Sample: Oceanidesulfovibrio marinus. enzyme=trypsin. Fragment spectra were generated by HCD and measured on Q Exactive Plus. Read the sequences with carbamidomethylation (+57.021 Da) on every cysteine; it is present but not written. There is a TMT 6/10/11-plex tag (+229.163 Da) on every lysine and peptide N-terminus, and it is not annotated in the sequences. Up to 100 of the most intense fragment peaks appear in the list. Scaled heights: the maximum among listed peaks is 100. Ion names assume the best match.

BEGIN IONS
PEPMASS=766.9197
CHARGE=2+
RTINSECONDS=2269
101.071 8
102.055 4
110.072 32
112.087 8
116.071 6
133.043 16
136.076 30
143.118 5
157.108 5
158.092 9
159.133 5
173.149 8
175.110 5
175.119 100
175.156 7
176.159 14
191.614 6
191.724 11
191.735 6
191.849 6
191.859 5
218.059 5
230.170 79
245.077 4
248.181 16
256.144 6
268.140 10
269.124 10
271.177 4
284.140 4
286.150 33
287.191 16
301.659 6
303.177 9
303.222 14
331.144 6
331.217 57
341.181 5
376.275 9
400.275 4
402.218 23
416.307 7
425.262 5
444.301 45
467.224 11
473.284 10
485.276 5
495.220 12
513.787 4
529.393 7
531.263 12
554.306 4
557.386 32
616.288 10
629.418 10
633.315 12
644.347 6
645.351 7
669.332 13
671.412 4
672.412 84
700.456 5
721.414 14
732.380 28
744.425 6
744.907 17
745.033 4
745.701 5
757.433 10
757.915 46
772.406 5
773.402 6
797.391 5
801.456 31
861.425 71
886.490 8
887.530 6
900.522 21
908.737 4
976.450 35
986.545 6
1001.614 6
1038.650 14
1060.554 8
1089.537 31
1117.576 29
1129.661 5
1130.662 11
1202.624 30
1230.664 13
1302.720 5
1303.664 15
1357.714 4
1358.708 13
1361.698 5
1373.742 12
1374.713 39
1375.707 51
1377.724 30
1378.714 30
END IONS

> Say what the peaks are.
| m/z | ion |
|---|---|
| 101.071 | immonium Q |
| 102.055 | immonium E |
| 112.087 | immonium R-NH3 |
| 133.043 | immonium C(cam) |
| 157.108 | y1-H2O |
| 158.092 | y1-NH3 |
| 175.119 | y1 |
| 218.059 | int. CG |
| 230.170 | whole tag |
| 245.077 | int. DE |
| 286.150 | y2-NH3 |
| 303.177 | y2 |
| 303.222 | a1 |
| 331.144 | int. CGI |
| 331.217 | b1 |
| 416.307 | a2 |
| 444.301 | b2 |
| 473.284 | y4 |
| 529.393 | a3 |
| 557.386 | b3 |
| 616.288 | y5-NH3 |
| 633.315 | y5 |
| 672.412 | b4 |
| 732.380 | y6 |
| 757.915 | precursor-H2O++ |
| 801.456 | b5 |
| 861.425 | y7 |
| 900.522 | b6 |
| 976.450 | y8 |
| 1060.554 | b7 |
| 1089.537 | y9 |
| 1117.576 | b8 |
| 1202.624 | y10 |
| 1230.664 | b9 |
| 1358.708 | b10 |

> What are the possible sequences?
- TLIDEVCGIQR | near certain

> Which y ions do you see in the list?
y1, y2, y4, y5, y6, y7, y8, y9 and y10.

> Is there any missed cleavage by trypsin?
No missed cleavages.

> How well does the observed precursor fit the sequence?
Computed m/z 766.9188, giving +1.1 ppm error.